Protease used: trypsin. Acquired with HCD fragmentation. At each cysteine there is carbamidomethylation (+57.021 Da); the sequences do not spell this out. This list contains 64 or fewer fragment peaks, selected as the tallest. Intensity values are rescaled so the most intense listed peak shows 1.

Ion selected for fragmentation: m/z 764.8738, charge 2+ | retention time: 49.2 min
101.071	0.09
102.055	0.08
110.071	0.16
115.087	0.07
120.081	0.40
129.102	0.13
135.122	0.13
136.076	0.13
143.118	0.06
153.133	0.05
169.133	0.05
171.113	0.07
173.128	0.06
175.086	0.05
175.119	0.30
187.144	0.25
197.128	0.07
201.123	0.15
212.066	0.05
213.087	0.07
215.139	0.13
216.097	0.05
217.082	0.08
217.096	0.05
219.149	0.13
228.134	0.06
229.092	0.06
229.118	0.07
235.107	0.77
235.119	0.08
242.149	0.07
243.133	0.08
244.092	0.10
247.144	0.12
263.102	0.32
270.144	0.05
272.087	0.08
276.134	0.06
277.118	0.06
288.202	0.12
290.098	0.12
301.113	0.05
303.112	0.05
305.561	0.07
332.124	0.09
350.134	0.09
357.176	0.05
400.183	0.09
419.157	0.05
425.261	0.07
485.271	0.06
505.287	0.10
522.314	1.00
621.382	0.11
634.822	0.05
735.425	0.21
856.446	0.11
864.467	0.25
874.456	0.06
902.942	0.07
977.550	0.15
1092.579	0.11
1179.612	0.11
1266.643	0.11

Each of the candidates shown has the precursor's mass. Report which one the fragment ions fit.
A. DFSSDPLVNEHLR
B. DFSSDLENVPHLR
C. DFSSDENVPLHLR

DFSSDLENVPHLR, option B. b and y ions that find a matching peak: 9 for A, 13 for B and 9 for C.

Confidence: near certain, 99%
Matched peaks: 102.055 [imm. E], 110.071 [imm. H], 120.081 [imm. F], 169.133 [internal VP-CO], 175.119 [y1], 197.128 [internal VP], 201.123 [internal DL-CO], 215.139 [internal LE-CO], 216.097 [internal EN-CO], 229.118 [internal DL], 235.107 [a2], 235.119 [internal PH], 243.133 [internal LE], 244.092 [internal EN], 263.102 [b2], 272.087 [internal SSD-H2O], 288.202 [y2], 290.098 [internal SSD], 332.124 [b3-H2O], 350.134 [b3], 357.176 [internal LEN], 419.157 [b4-H2O], 425.261 [y3], 505.287 [y4-NH3], 522.314 [y4], 621.382 [y5], 735.425 [y6], 864.467 [y7], 977.550 [y8], 1092.579 [y9], 1179.612 [y10], 1266.643 [y11]